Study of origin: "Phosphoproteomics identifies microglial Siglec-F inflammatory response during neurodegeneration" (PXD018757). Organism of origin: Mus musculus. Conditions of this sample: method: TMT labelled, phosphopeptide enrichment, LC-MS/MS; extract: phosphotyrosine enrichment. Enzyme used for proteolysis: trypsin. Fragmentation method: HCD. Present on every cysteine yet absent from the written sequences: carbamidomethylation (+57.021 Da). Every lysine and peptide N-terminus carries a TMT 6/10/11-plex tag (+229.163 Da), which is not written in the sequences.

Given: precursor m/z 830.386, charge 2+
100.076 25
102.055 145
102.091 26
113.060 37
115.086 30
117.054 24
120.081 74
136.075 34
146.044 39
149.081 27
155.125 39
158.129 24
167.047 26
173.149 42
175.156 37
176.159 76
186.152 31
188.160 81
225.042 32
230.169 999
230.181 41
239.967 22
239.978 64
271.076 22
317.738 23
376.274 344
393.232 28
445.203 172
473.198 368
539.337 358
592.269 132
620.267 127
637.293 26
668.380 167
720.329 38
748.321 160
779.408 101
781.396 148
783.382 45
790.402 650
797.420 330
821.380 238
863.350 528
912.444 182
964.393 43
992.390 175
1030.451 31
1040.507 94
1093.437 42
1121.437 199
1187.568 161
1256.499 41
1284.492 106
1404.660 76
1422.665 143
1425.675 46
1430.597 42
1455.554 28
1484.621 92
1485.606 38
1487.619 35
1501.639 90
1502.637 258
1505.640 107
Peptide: Y[Phospho]FQDEEYK
Est. probability: 0.99
PTMs: phosphorylation on Y1
Molecular formula: C68[13C]8H109N12[15N]2O25P
Explained intensity: 69%
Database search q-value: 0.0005
Source protein: Synaptic vesicle glycoprotein 2B (Sv2b, Q8BG39)
Observed mass: 1658.757 Da
Ions assigned: 376.274 -> y1, 539.337 -> y2, 668.380 -> y3, 797.420 -> y4, 912.444 -> y5, 1040.507 -> y6, 1187.568 -> y7, 473.198 -> b1, 620.267 -> b2, 748.321 -> b3, 863.350 -> b4, 992.390 -> b5, 1121.437 -> b6, 1284.492 -> b7, 779.408 -> y4-H2O, 445.203 -> a1, 592.269 -> a2, 720.329 -> a3, 964.393 -> a5, 1093.437 -> a6, 1256.499 -> a7, 781.396 -> precursor-H3PO4++, 821.380 -> precursor-H2O++, 102.055 -> Imm-E, 120.081 -> Imm-F, 136.075 -> Imm-Y, 230.169 -> intact tag